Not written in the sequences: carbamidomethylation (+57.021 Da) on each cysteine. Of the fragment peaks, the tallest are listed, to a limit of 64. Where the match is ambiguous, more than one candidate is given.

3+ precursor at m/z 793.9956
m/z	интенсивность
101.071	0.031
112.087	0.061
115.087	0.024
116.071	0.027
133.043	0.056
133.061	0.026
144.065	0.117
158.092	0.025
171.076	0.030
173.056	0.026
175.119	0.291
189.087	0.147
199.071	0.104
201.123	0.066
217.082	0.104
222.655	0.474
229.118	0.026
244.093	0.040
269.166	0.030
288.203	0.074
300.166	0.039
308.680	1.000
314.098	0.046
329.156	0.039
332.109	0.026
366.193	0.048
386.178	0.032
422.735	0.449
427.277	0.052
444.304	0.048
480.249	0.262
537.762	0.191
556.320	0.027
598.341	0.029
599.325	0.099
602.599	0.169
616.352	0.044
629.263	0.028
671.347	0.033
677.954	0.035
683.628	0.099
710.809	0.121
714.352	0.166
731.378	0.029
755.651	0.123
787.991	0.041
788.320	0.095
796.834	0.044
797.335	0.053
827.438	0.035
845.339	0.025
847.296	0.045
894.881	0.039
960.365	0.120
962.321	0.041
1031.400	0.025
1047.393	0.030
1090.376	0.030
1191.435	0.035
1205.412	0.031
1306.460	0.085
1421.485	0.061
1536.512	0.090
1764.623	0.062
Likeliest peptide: DTDQDGRGDACDDDIDGDRIR
Confidence: confident, 99%
Molecular formula: C89H142N32O43S; Precursor mass error: +0.9 ppm; Cleavages seen: 16 of 20; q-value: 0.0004; Protein match: Cartilage oligomeric matrix protein (COMP, F6U3D3)
Fragment ions: 101.071 imm(Q), 112.087 imm(R-NH3), 133.043 imm(C(cam)), 158.092 y1-NH3, 173.056 internal DG, 175.119 y1, 189.087 a2, 199.071 b2-H2O, 201.123 internal DI-CO, 217.082 b2, 222.655 y3^2, 229.118 internal DI, 244.093 internal DQ, 288.203 y2, 300.166 y5-NH3^2, 308.680 y5^2, 314.098 b3-H2O, 329.156 internal DGR, 332.109 b3, 366.193 y6^2, 386.178 internal DGRG, 422.735 y7^2, 427.277 y3-NH3, 444.304 y3, 480.249 y8^2, 537.762 y9^2, 598.341 y5-H2O, 599.325 y5-NH3, 616.352 y5, 683.628 y18^3, 710.809 y12^2, 714.352 y6-NH3, 731.378 y6, 755.651 y20^3, 787.991 parent-H2O^3, 788.320 b7, 796.834 y14^2, 797.335 y14^2+i, 827.438 y7-NH3, 845.339 b8, 894.881 y16-NH3^2, 960.365 b9, 1031.400 b10, 1191.435 b11, 1306.460 b12, 1421.485 b13, 1536.512 b14, 1764.623 b16

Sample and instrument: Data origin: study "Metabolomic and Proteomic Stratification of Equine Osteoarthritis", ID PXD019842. The sample analysed here came from Equus caballus. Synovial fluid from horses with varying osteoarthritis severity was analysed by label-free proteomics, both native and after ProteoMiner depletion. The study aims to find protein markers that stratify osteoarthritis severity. Sample conditions: material: synovial fluid; extract: ProteoMiner depleted. The digestion used trypsin. Which instrument? Q Exactive.